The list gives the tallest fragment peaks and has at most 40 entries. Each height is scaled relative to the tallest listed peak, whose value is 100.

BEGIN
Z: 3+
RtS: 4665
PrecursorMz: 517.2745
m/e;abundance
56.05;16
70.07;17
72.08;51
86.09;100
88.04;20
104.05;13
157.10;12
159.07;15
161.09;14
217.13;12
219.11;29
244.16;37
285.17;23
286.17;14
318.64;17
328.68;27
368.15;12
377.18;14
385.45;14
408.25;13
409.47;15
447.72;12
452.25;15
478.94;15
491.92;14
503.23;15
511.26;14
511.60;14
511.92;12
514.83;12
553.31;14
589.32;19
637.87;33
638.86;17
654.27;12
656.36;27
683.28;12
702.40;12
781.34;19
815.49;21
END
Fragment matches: none
Ranked matches: no confident match
Neutral mass: 1548.802 Da

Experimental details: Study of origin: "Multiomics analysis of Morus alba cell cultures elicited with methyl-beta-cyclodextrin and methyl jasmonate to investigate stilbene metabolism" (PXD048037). Biological source: Morus alba. Recorded for this sample: material: suspension culture cells; extract: total protein, phenol extraction, tryptic digest. Digestion enzyme: trypsin. Measured on 6550 iFunnel Q-TOF LC/MS (CID).